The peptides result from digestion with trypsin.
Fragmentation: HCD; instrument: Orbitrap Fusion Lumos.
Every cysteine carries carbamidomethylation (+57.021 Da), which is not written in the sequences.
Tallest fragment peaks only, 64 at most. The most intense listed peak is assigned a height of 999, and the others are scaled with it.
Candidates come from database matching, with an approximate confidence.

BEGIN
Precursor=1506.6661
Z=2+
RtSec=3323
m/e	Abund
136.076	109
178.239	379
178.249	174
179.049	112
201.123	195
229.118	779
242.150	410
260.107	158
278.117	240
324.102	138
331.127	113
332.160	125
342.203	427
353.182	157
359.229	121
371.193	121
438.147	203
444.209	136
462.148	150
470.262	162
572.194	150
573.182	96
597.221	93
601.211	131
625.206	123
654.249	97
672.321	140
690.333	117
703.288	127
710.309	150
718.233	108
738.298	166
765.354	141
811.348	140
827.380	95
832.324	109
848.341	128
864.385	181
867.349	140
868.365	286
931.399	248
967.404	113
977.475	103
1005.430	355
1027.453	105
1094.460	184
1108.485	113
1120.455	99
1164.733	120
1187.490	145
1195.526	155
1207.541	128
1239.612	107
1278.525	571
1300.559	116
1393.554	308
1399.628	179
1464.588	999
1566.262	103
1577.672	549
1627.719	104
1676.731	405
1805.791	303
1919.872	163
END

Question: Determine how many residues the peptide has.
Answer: 27 residues in total.

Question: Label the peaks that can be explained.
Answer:
136.08  Y immonium
179.05  y1+
201.12  a2+
229.12  b2+
242.15  int(LQ)
260.11  y2-H2O+
278.12  y2+
324.10  int(YC)
331.13  int(QSD)
342.20  b3+
353.18  int(ELQ-H2O)
371.19  int(ELQ)
438.15  y3+
444.21  int(LQSD)
470.26  b4+
601.21  y4+
672.32  b6+
811.35  y6+
868.37  y7+
931.40  b9+
1005.43  y8+
1094.46  b10+
1120.46  y9+
1207.54  b11+
1278.53  y11+
1393.55  y12+
1464.59  y13+
1577.67  y14+
1676.73  y15+
1805.79  y16+

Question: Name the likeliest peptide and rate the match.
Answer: VELQSDSGDYLEVIADSADHGPIYCVC (prob. 0.99)

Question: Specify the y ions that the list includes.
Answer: y1, y2, y3, y4, y6, y7, y8, y9, y11, y12, y13, y14, y15 and y16.

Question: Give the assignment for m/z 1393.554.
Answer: m/z 1393.554 = y12+; the last 12 residues (DSADHGPIYCVC), charge 1+.

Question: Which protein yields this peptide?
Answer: TerD domain-containing protein (CUB97_09260, A0A2M8MB32), residues 131 to 157.